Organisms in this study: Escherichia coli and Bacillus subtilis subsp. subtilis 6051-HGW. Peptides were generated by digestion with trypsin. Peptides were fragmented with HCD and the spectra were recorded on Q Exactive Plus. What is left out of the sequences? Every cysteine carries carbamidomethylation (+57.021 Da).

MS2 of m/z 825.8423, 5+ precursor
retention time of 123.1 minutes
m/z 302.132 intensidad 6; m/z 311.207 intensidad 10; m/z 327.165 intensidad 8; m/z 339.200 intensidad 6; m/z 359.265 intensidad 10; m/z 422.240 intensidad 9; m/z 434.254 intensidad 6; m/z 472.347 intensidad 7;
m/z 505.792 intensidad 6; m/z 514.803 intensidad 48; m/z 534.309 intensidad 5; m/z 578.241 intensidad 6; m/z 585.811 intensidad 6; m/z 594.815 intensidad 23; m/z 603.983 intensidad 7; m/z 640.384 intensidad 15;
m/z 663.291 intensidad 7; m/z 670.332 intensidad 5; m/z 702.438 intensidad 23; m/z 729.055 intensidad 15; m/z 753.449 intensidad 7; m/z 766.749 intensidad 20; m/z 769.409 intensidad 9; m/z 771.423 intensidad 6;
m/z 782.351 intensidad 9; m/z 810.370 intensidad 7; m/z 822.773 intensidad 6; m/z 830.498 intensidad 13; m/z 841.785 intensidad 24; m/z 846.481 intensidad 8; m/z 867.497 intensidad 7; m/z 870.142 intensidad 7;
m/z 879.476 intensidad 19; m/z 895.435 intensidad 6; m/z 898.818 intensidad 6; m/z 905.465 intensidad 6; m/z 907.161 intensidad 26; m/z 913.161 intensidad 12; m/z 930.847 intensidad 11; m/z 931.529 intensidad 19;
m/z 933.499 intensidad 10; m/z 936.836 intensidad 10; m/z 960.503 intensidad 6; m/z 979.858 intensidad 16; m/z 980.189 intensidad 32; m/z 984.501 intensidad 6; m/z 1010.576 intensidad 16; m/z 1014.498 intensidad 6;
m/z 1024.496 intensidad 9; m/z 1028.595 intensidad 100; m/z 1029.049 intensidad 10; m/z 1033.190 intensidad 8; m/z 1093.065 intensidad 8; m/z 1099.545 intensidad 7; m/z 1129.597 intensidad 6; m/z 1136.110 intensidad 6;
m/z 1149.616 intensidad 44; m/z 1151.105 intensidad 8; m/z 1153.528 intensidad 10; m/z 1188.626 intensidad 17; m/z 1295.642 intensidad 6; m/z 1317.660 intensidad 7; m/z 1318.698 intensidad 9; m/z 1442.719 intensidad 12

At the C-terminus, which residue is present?
Lysine, i.e. K.

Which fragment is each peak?
y3 +VLK = 359.265; y4 +I = 472.347; y6 +TE = 702.438; y7 +Q = 830.498; y8 +T = 931.529; y9 +P = 1028.595; y9^2 = 514.803; y10 +C = 1188.626; y10^2 = 594.815; y11 +E = 1317.660; b7 = 640.384; b8 +I = 753.449; b9 +N = 867.497; b9^2 = 434.254; b11^2 +LS = 534.309; b19^2 = 960.503; b20^2 +H = 1029.049; b21^2 +Q = 1093.065; b21^3 = 729.055; b22^2 +L = 1149.616; b22^3 = 766.749; b24^3 +PA = 822.773; b25^3 +G = 841.785; b26^2 +I = 1318.698; b26^3 = 879.476; b27^3 +T = 913.161; b28^3 +A = 936.836; b29^3 +E = 979.858; b30^3 +C = 1033.190; y9-H2O = 1010.576; y9-H2O^2 = 505.792; y10-H2O^2 = 585.811; y17-H2O^2 = 905.465; internal TAE = 302.132; internal PTQ = 327.165; internal QLP = 339.200; b29^3+i = 980.189

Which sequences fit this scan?
AAVKGNVINLSLGFSHPVDHQLPAGITAECPTQTEIVLK
Match confidence: 0.99

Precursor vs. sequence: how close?
m/z calculated: 825.8418. Resulting error: +0.5 ppm.

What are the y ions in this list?
y3, y4, y6, y7, y8, y9, y10 and y11.

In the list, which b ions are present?
b7, b8, b9, b11, b19, b20, b21, b22, b24, b25, b26, b27, b28, b29 and b30.